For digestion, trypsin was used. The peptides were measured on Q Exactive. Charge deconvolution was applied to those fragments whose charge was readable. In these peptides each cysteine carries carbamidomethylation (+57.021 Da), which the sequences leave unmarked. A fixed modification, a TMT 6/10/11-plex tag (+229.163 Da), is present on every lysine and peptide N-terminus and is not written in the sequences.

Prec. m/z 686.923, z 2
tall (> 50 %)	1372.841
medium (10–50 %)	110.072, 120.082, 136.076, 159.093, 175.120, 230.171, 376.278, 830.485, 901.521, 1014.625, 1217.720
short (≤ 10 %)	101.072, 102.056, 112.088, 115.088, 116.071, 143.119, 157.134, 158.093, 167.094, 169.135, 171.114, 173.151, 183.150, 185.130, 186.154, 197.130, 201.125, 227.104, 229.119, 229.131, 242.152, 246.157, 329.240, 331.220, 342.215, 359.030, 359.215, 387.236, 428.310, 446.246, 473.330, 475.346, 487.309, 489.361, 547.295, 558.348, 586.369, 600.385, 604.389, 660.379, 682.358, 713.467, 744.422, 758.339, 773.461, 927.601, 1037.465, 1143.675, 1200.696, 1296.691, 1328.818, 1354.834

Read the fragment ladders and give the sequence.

Given a precursor m/z of 686.923 and a charge of 2+, the neutral mass equals 1371.831 Da.

Series: y; read from: C-terminus; start: water plus a proton (19.018):
y1 175.120: +156.102 = R
y2 246.157: +71.037 = A
y? 600.385: +354.228 = residues left unassigned
y? 713.467: +113.082 = L/I
y? 927.601: +214.134 = tentatively L/I + T, order unknown
y? 1014.625: +87.024 = S
The whole peptide (MH+) lies 358.21 above the last y ion, matching E with the terminal +229.16

b series, read from the N-terminus, starting from a proton (1.007):
b1 359.215: +358.208 = E with the terminal +229.16
b2 446.246: +87.031 = S
b3 547.295: +101.049 = T
b4 660.379: +113.084 = L/I
b5 773.461: +113.082 = L/I
b6 830.485: +57.024 = G
b7 901.521: +71.036 = A

From b 901.521, y 246.157 and the neutral mass: 226.17 = a mass that would fit L/I + L/I

The steps fix ESTLLGA<226.17>AR, where a mass stands for residues that they leave open. Leu and Ile weigh the same, so both are written L.

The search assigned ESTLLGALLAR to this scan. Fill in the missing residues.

LL accounts for the 226.17 gap (calc. 226.168).
The whole peptide comes to 1371.829 Da, against 1371.831 measured.

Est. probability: 0.99
Ions assigned: 175.120: y1 +R, 246.157: y2 +A, 600.385: y6, 713.467: y7 +L, 927.601: y9 +TL, 1014.625: y10 +S, 359.215: b1 +E, 446.246: b2 +S, 547.295: b3 +T, 660.379: b4 +L, 773.461: b5 +L, 830.485: b6 +G, 901.521: b7 +A, 158.093: y1-NH3, 229.131: y2-NH3, 342.215: y3-NH3, 331.220: a1, 1372.841: precursor, 242.152: internal LGA, 102.056: immonium E, 112.088: immonium R-NH3, 230.171: whole tag